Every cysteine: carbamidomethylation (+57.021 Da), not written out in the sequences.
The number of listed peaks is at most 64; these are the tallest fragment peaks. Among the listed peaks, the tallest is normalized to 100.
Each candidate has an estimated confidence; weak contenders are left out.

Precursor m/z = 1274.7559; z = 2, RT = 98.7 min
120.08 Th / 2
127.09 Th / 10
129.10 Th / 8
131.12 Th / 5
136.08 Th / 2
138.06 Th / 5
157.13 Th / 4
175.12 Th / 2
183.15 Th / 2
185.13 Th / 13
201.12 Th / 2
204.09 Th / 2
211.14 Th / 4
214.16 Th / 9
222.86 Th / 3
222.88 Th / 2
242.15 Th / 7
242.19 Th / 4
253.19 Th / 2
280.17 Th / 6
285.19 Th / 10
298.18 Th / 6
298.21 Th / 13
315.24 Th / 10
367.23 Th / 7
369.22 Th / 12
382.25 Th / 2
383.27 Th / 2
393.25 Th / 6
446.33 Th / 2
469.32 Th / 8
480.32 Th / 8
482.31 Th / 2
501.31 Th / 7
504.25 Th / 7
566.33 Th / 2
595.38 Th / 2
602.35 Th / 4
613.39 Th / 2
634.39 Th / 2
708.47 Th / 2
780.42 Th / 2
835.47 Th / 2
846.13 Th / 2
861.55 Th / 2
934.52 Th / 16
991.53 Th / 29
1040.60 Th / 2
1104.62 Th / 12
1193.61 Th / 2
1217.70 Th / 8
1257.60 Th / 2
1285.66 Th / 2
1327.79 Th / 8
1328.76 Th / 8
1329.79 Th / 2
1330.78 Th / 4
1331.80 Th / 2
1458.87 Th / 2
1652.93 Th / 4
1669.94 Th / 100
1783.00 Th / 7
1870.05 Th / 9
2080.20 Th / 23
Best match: ALLK(+43.01)PLSIPNQLLLGPGPSNLPPR
Match confidence: strong
Not ruled out: (+43.01)-ALLKPLSIPNQLLLGPGPSNLPPR [very weak]
These differ only in where the modification sits.
Mods: carbamylation on K4
Formula: C117H198N32O31
Calculated mass: 2547.4901 Da
Error: +2.8 ppm
Precursor neutral mass: 2547.497 Da
Residues the ladder does not order: A1-L2, P5-L6, P9-N10, P16-G17, P18-N20
Fragment annotation, taking the likeliest candidate: {"1669.94": "y16", "991.53": "y10", "2080.20": "y20", "934.52": "y9", "185.13": "b2", "298.21": "b3", "369.22": "y3", "1104.62": "y11", "285.19": "LK(+43.01) internal", "1870.05": "y18", "214.16": "QL-28 internal", "469.32": "b4", "1217.70": "y12", "1783.00": "y17", "242.15": "QL internal", "298.18": "PLS internal", "280.17": "PLS-18 internal", "1330.78": "y13", "1652.93": "y16-17", "211.14": "PL internal", "157.13": "a2", "183.15": "PL-28 internal", "1331.80": "b12", "482.31": "y4", "780.42": "y7", "201.12": "LS internal", "1040.60": "y20(2+)", "175.12": "y1", "835.47": "y16(2+)", "861.55": "b8-18", "1458.87": "y14", "382.25": "LK(+43.01)P internal"}

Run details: Biological source: Homo sapiens. Experimental condition: material: liver tissue; method: LC-MS/MS, Q Exactive HF. Digested with trypsin. How were the ions fragmented? By HCD.